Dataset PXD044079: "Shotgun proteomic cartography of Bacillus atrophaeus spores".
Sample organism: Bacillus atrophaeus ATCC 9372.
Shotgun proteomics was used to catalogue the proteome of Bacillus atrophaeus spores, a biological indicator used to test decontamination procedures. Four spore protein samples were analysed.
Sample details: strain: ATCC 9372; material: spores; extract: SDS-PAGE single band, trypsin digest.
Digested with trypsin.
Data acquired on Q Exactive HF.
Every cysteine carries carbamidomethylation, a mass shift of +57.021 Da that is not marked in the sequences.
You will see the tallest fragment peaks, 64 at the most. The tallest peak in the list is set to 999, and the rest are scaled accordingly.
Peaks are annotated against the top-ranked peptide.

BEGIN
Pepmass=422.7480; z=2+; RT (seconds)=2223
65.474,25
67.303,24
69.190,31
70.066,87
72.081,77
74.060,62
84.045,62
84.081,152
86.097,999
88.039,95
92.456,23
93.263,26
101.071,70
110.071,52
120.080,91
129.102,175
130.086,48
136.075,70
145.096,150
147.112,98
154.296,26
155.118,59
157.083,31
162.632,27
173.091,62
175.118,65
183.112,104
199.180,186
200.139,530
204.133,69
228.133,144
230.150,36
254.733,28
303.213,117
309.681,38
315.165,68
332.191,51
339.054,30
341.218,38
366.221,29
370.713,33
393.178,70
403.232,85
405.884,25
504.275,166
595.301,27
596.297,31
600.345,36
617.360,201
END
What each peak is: T immonium 74.060 | Q-NH3 immonium 84.045 | K-NH3 immonium 84.081 | L/I immonium 86.097 | Q immonium 101.071 | y1-H2O 129.102 | y1-NH3 130.086 | int(TA-CO) 145.096 | y1 147.112 | int(TA) 173.091 | a2 200.139 | y2 204.133 | b2 228.133 | y3-NH3 315.165 | y3 332.191 | b3 341.218 | y4 403.232 | y5 504.275 | y6 617.360
Candidates, best first:
#1 NLLTAQGK 0.99
Monoisotopic mass: 843.4814 Da
Precursor error: +0.0 ppm
Backbone bonds with an ion: 6 of 7
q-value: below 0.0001
From protein: ABC protein involved in RecA-independent precise excision of transposons (BATR1942_01285, A0ABN3Z5H3)
Protein positions: 120-127
Observed mass: 843.481 Da
Stretches of unproven order: N1-L2